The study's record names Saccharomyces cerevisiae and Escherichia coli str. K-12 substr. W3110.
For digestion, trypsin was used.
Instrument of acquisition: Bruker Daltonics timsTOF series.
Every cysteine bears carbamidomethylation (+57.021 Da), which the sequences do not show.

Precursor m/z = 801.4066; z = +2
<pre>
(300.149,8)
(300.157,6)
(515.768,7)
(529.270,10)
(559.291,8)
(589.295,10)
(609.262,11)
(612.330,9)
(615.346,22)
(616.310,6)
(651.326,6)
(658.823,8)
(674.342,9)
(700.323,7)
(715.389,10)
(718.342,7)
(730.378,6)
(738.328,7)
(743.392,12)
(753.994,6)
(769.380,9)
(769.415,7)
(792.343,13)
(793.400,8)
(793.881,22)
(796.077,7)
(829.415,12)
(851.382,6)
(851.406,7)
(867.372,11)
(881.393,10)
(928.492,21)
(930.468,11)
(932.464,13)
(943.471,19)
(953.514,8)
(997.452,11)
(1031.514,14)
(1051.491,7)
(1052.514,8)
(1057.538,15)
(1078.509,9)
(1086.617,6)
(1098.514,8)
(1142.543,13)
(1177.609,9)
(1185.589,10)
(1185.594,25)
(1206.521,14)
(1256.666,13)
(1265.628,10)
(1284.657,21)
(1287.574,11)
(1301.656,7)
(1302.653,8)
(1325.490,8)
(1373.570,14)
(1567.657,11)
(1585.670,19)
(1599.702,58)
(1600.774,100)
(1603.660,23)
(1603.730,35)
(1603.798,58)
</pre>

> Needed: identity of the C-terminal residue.
Leucine or isoleucine (L/I).

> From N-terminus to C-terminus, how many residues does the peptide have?
15 residues long.

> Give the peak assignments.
{"300.157": "y3-H2O", "529.270": "b10^2", "559.291": "b5", "616.310": "b6", "674.342": "y6", "715.389": "b7", "829.415": "b8", "928.492": "b9", "1057.538": "b10", "1185.594": "b11", "1256.666": "a12", "1284.657": "b12"}

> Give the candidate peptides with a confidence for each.
MKLGEGVNVEQVEGL
Match confidence: 99%

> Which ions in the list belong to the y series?
y6.

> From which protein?
Glycine cleavage system H protein, mitochondrial (GCV3, P39726, Saccharomyces cerevisiae), residues 142 to 156.

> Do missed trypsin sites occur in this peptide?
The enzyme failed to cut after K2, giving a count of 1.

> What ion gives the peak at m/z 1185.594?
At m/z 1185.594: b11, corresponding to the first 11 residues (MKLGEGVNVEQ), charge 1+.